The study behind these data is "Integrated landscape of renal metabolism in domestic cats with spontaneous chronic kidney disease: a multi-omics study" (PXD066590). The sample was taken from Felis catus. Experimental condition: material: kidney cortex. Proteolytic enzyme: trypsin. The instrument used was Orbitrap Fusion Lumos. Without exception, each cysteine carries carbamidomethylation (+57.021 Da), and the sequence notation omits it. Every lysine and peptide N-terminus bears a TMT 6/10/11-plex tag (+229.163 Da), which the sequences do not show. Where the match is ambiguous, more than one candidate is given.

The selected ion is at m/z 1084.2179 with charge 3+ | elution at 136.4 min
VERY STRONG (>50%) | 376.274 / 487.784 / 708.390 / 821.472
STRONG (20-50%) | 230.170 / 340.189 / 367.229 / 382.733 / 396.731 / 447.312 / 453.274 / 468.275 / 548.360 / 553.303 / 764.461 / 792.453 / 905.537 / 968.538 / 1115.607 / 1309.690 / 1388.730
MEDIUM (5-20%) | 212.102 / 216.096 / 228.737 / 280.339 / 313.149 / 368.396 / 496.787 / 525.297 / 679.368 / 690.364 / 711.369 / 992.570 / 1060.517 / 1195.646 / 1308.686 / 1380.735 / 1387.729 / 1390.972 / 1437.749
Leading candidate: HTGPGILSMANAGPNTN[Deamidated]GSQFFICTAK - 0.85; or HTGPGILSMANAGPN[Deamidated]TNGSQFFICTAK - 0.10
Too few site-determining ions to place the modification firmly.
Modifications: deamidation on N17; Chemical formula: C136[13C]8H226N36[15N]2O43S2; Calculated mass: 3249.6316 Da; Explained intensity: 85%; Observed mass: 3249.632 Da
Annotation (first sequence): int PN = 212.102, int NT = 216.096, tag ion = 230.170, int PNT = 313.149, b5++ = 340.189, b1 = 367.229, y1 = 376.274, b6++ = 396.731, y2 = 447.312, b7++ = 453.274, b2 = 468.275, b8-H2O++ = 487.784, b8++ = 496.787, b3 = 525.297, y3 = 548.360, b9-H2O++ = 553.303, b5 = 679.368, b12++ = 690.364, y4 = 708.390, a6 = 764.461, b6 = 792.453, y5 = 821.472, b7 = 905.537, y6 = 968.538, b8 = 992.570, y7 = 1115.607, b11 = 1308.686, b11 13C = 1309.690, y10 = 1387.729, y10 13C = 1388.730